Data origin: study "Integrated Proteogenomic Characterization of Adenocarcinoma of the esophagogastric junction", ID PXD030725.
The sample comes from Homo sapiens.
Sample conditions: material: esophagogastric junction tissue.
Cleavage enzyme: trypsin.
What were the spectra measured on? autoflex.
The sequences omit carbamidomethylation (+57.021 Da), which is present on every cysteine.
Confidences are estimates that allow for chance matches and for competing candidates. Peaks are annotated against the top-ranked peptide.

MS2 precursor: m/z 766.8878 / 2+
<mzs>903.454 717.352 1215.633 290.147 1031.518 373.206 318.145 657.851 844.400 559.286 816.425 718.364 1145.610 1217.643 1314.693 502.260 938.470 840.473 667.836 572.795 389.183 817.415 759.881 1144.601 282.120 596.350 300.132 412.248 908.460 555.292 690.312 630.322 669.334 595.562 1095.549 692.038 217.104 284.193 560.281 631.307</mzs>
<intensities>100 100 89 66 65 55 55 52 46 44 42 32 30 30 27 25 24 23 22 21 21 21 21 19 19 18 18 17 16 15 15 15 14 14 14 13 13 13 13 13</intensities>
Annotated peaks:
290.147,a2
300.132,b2-H2O
318.145,b2
373.206,y3
389.183,b3
502.260,b4
559.286,y4
572.795,y10 2+
630.322,b5
657.851,y12 2+
717.352,b6
816.425,b7
903.454,b8
1031.518,y9
1144.601,y10
1215.633,y11
1314.693,y12
Matches:
1) W(+31.99)VAIQSVSAWPEK, probability 90%
Elemental formula: C71H105N17O21
Mass error: -3.9 ppm
Explained intensity: 64%
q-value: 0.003
Protein match: Cytosolic non-specific dipeptidase (CNDP2, Q96KP4)
Position in protein: 25-37
Organism: Homo sapiens